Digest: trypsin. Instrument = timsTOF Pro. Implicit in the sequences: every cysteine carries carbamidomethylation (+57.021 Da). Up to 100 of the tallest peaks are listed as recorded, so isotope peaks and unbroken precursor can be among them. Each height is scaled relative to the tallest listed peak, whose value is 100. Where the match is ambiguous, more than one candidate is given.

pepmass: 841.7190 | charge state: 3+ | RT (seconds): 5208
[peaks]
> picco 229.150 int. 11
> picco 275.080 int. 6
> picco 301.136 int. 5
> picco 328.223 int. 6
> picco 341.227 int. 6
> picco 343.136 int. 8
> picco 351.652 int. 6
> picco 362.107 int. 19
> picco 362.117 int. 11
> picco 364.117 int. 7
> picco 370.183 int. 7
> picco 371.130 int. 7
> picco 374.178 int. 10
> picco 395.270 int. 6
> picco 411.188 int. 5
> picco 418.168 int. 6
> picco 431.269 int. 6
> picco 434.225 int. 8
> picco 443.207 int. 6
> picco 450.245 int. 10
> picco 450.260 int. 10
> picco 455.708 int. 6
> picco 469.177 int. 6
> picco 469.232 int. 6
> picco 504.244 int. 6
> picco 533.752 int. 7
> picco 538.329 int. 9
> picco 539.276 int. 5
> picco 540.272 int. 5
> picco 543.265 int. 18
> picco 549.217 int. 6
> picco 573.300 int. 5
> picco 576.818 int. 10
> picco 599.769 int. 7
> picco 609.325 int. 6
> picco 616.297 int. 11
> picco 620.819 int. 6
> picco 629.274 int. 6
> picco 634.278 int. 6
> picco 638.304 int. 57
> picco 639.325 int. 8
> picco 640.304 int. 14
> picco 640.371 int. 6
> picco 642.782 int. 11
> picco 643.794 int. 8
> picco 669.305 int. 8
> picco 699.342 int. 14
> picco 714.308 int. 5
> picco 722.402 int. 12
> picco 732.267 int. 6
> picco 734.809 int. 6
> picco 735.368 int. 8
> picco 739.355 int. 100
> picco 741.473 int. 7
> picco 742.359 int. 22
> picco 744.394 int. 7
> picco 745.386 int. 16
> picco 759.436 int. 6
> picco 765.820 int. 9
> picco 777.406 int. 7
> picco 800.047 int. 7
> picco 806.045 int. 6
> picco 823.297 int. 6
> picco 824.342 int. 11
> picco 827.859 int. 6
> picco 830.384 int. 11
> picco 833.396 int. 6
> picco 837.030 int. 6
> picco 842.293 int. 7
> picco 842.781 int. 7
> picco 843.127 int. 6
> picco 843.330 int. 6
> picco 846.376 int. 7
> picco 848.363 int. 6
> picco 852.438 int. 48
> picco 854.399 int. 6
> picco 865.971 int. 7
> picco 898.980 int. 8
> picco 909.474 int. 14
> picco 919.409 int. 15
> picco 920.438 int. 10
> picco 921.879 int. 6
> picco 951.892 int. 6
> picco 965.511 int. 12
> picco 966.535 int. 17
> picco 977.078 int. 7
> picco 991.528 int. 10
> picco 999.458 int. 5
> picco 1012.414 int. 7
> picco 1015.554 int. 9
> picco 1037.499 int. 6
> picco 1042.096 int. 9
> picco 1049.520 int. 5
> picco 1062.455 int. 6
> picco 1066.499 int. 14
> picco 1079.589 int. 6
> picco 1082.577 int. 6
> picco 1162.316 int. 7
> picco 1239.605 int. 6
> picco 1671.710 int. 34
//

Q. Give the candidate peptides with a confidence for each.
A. FPEELTMAFMSCNLITGMFQR
Confidence: high
Also possible: none in contention

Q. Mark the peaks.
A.
mz,ion
328.223,internal LIT
370.183,y6²⁺
374.178,b3
450.245,y3
469.232,internal PEEL
616.297,b5
638.304,y5
699.342,b6-H2O
739.355,y6
830.384,b7-H2O
852.438,y7
919.409,b8
965.511,y8
1066.499,b9
1239.605,y10
1671.710,b14

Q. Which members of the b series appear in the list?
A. b3, b5, b8, b9 and b14.